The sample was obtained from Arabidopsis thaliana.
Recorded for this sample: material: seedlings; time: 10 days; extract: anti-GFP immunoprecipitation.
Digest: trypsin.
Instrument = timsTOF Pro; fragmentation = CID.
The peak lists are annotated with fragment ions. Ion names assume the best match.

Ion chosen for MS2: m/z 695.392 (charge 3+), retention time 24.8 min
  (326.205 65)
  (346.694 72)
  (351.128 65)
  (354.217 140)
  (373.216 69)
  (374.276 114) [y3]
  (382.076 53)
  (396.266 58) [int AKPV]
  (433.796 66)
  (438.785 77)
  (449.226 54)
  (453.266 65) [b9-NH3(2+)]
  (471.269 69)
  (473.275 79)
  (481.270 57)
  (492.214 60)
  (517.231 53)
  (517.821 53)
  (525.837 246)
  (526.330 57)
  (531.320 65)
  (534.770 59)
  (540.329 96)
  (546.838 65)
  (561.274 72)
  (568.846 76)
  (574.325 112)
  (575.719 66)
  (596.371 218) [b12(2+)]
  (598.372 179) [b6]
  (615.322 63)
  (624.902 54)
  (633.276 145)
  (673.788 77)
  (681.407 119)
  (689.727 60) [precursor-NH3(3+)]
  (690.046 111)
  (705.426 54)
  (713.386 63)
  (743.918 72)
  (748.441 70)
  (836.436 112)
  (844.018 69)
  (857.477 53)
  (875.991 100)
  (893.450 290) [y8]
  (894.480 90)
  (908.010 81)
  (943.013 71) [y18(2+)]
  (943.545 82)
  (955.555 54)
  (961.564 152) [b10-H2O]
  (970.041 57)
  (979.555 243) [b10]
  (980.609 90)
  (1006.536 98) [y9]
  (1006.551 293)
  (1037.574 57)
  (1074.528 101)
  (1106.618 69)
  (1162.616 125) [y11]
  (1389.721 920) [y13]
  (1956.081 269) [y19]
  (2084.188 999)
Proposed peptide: KAAQAKPVQGVLGMDSEKVK (confidence 90%)
PTMs: none
Molecular formula: C90H158N26O28S
Monoisotopic mass: 2083.1460 Da
Share of listed intensity explained: 36%
Bond coverage: 9 of 19
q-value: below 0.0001
Precursor neutral mass: 2083.154 Da